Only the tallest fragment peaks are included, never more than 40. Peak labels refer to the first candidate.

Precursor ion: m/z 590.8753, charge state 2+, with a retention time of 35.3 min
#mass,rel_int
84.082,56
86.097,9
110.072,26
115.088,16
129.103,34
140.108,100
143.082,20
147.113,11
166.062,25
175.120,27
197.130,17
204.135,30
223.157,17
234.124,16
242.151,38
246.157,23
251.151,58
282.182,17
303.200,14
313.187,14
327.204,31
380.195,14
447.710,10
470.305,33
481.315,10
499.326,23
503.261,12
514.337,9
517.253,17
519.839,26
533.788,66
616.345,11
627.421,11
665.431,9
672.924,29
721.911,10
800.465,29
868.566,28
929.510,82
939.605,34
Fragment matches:
- 147.113: y1+
- 204.135: y2+
- 499.326: y5+
- 627.421: y6+
- 868.566: y8+
- 939.605: y9+
- 470.305: y9++
- 519.839: y10++
- 143.082: b2+
- 242.151: b3+
- 313.187: b4+
- 129.103: y1-H2O+
- 115.088: a2+
- 84.082: Imm-K-NH3
ID: AAVAGK[+56.0262]KPVVGK
Confidence: probable, 85%
Competing matches: something unlisted (unlikely, 15%)
Molecular formula: C54H97N15O14; Theoretical neutral mass: 1179.7339 Da; Matched intensity: 35%; Cleavages seen: 7 of 11; Organism: Homo sapiens

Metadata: The sample analysed here came from Homo sapiens. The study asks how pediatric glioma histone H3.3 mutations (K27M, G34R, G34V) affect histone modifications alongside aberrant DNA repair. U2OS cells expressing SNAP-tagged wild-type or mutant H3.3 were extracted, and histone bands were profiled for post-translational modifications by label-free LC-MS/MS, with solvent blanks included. Conditions of this sample: strain: U2OS; material: cells (histone gel bands from total extract). Proteins were cut into peptides with trypsin. Mass spectrometer Q Exactive HF, fragmentation HCD.